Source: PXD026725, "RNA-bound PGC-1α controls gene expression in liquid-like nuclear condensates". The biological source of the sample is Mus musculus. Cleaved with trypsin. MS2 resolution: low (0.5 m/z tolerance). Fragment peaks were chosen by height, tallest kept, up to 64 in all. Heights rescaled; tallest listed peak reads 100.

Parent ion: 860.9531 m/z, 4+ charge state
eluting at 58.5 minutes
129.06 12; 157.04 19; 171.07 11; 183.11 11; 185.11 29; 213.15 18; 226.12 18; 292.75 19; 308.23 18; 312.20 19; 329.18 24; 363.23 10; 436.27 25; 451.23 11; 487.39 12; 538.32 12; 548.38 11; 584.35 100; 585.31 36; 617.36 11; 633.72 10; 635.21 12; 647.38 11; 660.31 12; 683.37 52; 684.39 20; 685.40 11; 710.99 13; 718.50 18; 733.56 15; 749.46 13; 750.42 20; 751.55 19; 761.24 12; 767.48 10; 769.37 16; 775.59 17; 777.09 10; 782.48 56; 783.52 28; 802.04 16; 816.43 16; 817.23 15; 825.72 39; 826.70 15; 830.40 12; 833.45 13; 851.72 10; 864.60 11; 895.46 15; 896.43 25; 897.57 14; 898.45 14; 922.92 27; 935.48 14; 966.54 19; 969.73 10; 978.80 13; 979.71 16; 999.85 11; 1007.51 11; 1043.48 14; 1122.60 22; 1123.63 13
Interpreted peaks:
  329.18 y3
  487.39 y5
  584.35 y6
  292.75 y6++
  683.37 y7
  782.48 y8
  895.46 y9
  896.43 y17++
  213.15 b2
  750.42 b7
  1007.51 b10
  1122.60 b11
  718.50 b14++
  825.72 b16++
  312.20 y3-NH3
  816.43 b16-H2O++
  185.11 a2
  585.31 y6 13C
  684.39 y7 13C
  783.52 y8 13C
  1123.63 b11 13C
Ranked matches: {"VLSANKHGLSDPSEITPPIQAQDM[Oxidation]IVVPSAPGR": "99%"}
Molecular formula: C149H246N42O49S
Backbone bonds with an ion: 12 of 32
Organism: Mus musculus
Observed mass: 3439.783 Da